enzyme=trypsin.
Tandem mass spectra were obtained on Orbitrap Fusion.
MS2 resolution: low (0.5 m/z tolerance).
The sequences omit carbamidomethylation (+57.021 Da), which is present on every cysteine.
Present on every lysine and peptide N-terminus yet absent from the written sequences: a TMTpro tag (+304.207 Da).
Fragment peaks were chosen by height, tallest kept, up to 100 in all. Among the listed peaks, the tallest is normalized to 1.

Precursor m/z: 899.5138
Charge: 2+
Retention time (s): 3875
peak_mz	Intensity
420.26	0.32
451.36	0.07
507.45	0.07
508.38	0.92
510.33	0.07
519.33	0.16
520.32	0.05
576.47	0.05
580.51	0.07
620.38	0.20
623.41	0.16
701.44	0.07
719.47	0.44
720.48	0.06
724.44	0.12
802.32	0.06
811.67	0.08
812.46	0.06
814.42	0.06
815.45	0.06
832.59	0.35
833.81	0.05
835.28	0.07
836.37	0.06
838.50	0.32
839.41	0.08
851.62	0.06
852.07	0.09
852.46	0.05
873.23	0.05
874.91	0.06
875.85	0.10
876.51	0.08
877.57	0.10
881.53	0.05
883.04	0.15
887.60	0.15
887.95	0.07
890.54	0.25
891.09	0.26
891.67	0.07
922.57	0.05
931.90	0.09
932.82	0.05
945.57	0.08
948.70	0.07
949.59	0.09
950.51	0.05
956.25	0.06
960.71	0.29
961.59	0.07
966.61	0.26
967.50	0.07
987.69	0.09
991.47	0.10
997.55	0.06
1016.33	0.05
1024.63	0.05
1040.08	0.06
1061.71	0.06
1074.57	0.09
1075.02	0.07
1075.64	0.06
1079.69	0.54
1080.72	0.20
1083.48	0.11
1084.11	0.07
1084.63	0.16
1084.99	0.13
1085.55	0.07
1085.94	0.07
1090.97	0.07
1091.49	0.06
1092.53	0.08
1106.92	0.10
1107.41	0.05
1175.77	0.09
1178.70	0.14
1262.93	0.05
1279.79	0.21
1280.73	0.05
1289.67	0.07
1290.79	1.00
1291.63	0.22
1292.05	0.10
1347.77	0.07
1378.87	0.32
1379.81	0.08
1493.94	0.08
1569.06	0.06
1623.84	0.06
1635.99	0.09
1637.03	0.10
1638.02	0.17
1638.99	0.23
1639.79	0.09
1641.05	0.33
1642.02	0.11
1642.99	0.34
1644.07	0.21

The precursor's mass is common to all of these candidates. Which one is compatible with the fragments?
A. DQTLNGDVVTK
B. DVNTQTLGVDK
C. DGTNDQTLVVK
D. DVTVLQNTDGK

Option D. How many b and y ions does each candidate match? 6 for A, 7 for B, 6 for C and 20 for D.

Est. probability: 0.99
Assignments: 420.26 is b1; 451.36 is y1; 508.38 is y2; 519.33 is b2; 520.32 is b2 iso1; 620.38 is b3; 623.41 is y3; 701.44 is b4-H2O; 719.47 is b4; 720.48 is b4 iso1; 724.44 is y4; 832.59 is b5; 838.50 is y5; 839.41 is y5 iso1; 890.54 is parent-H2O²⁺; 949.59 is y6-NH3; 950.51 is y6-NH3 iso1; 960.71 is b6; 961.59 is b6 iso1; 966.61 is y6; 967.50 is y6 iso1; 1061.71 is y7-H2O; 1074.57 is b7; 1079.69 is y7; 1080.72 is y7 iso1; 1175.77 is b8; 1178.70 is y8; 1279.79 is y9; 1280.73 is y9 iso1; 1290.79 is b9; 1291.63 is b9 iso1; 1347.77 is b10; 1378.87 is y10; 1379.81 is y10 iso1